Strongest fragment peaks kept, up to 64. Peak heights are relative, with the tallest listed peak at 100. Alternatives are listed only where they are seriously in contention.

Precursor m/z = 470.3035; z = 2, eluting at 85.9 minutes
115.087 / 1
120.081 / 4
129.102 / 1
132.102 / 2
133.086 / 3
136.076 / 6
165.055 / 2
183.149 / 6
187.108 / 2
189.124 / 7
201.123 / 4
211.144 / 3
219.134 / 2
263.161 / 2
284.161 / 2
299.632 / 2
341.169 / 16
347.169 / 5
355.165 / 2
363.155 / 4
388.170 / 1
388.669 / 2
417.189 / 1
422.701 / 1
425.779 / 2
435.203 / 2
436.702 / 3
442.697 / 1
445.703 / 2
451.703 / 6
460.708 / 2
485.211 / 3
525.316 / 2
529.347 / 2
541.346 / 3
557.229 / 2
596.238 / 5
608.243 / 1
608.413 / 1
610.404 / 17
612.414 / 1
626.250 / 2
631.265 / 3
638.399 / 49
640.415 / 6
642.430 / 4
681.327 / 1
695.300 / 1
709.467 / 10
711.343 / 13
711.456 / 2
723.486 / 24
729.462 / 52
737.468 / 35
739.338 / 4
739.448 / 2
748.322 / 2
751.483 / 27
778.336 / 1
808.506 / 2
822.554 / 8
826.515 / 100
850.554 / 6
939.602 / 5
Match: LPSLRAIVA (prob. 0.99)
Mods: none | Elemental formula: C43H78N12O11 | Calculated monoisotopic mass: 938.5913 Da | Mass error: +1.2 ppm | Share of listed intensity explained: 65% | Bond coverage: 7 of 8 | Protein match: Protein flightless-1 homolog (FLII, Q13045) | Residues: 78-86 | Taxon: Homo sapiens | Neutral mass: 938.592 Da
Peak assignments: y2 = 189.124, y5 = 529.347, y6 = 642.430, y7 = 729.462, y8 = 826.515, b2 = 211.144, b6 = 638.399, b7 = 751.483, b8 = 850.554, b8++ = 425.779, y7-H2O = 711.456, y8-H2O = 808.506, a2 = 183.149, a6 = 610.404, a7 = 723.486, a8 = 822.554, precursor = 939.602, internal SL = 201.123, internal PSLRA = 525.316

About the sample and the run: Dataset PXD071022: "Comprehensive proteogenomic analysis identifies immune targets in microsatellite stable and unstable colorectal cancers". Sampled organism(s): Homo sapiens. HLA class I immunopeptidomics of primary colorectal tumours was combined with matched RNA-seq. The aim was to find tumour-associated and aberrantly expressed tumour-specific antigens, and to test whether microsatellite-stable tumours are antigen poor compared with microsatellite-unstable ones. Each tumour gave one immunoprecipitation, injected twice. The sample: material: primary tumor tissue (colon); clinical group: colorectal adenocarcinoma; extract: HLA class I peptides (W6/32 immunoprecipitation). The experiment did not involve protease digestion of the sample. What were the spectra measured on? Orbitrap Ascend.